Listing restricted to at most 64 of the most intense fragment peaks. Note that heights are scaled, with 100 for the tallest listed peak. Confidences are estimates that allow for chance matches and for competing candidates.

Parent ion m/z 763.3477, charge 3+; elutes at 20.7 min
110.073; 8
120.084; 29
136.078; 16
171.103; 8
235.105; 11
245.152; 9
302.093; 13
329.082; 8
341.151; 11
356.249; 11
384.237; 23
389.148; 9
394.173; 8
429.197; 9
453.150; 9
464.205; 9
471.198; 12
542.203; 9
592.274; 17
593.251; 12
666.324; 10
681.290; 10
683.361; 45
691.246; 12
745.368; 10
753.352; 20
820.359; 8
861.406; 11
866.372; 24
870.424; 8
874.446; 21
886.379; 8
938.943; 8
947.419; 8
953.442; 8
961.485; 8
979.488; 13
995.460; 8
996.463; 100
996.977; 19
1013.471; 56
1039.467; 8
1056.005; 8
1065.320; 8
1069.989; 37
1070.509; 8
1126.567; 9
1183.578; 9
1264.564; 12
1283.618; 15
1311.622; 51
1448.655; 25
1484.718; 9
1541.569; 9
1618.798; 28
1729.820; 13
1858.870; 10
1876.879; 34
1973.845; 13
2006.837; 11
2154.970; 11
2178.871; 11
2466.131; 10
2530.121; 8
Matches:
1) RNLPSDSQDLGQHGLEEDFM (confidence 99%)
PTMs: none
Error: +1.6 ppm
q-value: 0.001
Taxon: Homo sapiens
Labelled peaks:
110.073; 8 = imm H
120.084; 29 = unassigned
136.078; 16 = b2 2+
171.103; 8 = unassigned
235.105; 11 = unassigned
245.152; 9 = unassigned
302.093; 13 = unassigned
329.082; 8 = unassigned
341.151; 11 = unassigned
356.249; 11 = a3
384.237; 23 = b3
389.148; 9 = unassigned
394.173; 8 = unassigned
429.197; 9 = int. GLEE
453.150; 9 = unassigned
464.205; 9 = unassigned
471.198; 12 = unassigned
542.203; 9 = unassigned
592.274; 17 = b11 2+
593.251; 12 = unassigned
666.324; 10 = b6-NH3
681.290; 10 = unassigned
683.361; 45 = b6
691.246; 12 = unassigned
745.368; 10 = unassigned
753.352; 20 = b14 2+
820.359; 8 = unassigned
861.406; 11 = unassigned
866.372; 24 = unassigned
870.424; 8 = unassigned
874.446; 21 = b16 2+
886.379; 8 = unassigned
938.943; 8 = b17 2+
947.419; 8 = unassigned
953.442; 8 = unassigned
961.485; 8 = unassigned
979.488; 13 = unassigned
995.460; 8 = b9-H2O
996.463; 100 = b18 2+
996.977; 19 = b18 2+ 13C
1013.471; 56 = b9
1039.467; 8 = unassigned
1056.005; 8 = unassigned
1065.320; 8 = unassigned
1069.989; 37 = b19 2+
1070.509; 8 = unassigned
1126.567; 9 = b10
1183.578; 9 = b11
1264.564; 12 = unassigned
1283.618; 15 = unassigned
1311.622; 51 = b12
1448.655; 25 = b13
1484.718; 9 = unassigned
1541.569; 9 = unassigned
1618.798; 28 = b15
1729.820; 13 = b16-H2O
1858.870; 10 = b17-H2O
1876.879; 34 = b17
1973.845; 13 = b18-H2O
2006.837; 11 = unassigned
2154.970; 11 = unassigned
2178.871; 11 = unassigned
2466.131; 10 = unassigned
2530.121; 8 = unassigned

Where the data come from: Organism: Homo sapiens. Sample conditions: run type: fraction series; strain: IHW09093; material: HLA-homozygous B lymphoblastoid cells; medium: RPMI with 15% fetal bovine serum and sodium pyruvate; extract: HLA-DQ-bound peptides (SPVL3 antibody affinity eluate); fraction: RP-HPLC fraction 22. Protease treatment was omitted before the peptides were measured. These spectra were measured on TripleTOF 5600.